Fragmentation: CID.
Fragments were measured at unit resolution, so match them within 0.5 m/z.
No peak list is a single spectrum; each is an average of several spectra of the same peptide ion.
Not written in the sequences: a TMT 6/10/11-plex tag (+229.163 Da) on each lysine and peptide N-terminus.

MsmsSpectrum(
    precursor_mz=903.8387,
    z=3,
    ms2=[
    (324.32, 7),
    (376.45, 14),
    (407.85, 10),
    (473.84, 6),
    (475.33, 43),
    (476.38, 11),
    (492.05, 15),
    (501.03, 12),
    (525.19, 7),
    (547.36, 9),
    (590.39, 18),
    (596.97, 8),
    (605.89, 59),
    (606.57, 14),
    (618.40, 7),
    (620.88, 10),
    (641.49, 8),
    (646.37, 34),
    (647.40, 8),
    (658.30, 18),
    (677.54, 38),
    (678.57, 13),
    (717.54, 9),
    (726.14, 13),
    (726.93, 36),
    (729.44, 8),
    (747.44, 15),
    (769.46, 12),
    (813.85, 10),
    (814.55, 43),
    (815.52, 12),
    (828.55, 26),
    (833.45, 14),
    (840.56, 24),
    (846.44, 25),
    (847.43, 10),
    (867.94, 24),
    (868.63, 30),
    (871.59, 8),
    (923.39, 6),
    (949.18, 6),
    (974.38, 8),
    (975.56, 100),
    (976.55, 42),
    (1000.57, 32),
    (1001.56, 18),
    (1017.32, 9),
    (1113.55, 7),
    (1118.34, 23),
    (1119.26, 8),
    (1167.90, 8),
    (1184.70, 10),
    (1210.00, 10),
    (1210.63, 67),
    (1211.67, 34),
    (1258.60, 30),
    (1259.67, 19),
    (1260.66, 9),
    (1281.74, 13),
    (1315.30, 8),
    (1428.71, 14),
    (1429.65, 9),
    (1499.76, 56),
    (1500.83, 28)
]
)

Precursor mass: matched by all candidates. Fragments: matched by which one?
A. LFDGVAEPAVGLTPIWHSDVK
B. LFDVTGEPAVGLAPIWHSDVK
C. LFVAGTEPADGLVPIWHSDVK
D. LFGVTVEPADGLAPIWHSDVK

Best fit: D
Counting the matched b and y ions gives 15 for A, 21 for B, 17 for C and 27 for D.

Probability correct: 99%
Interpreted peaks: 407.85 -> y5++ | 475.33 -> y2 | 476.38 -> y2 isotope | 501.03 -> y6++ | 547.36 -> b3 | 590.39 -> y3 | 605.89 -> y8++ | 618.40 -> a4 | 620.88 -> b10-H2O++ | 641.49 -> y9++ | 646.37 -> b4 | 647.40 -> b4 isotope | 658.30 -> b11++ | 677.54 -> y4 | 678.57 -> y4 isotope | 717.54 -> y11-H2O++ | 729.44 -> b5-H2O | 747.44 -> b5 | 814.55 -> y5 | 815.52 -> y5 isotope | 828.55 -> b6-H2O | 846.44 -> b6 or b15-H2O++ | 867.94 -> y14++ | 923.39 -> y15-H2O++ | 975.56 -> b7 | 976.55 -> b7 isotope | 1000.57 -> y6 | 1001.56 -> y6 isotope | 1017.32 -> b17++ | 1113.55 -> y7 | 1118.34 -> b19++ | 1167.90 -> b20++ | 1210.63 -> y8 | 1211.67 -> y8 isotope | 1258.60 -> b10 | 1259.67 -> b10 isotope | 1281.74 -> y9 | 1428.71 -> b12 | 1429.65 -> b12 isotope | 1499.76 -> b13 | 1500.83 -> b13 isotope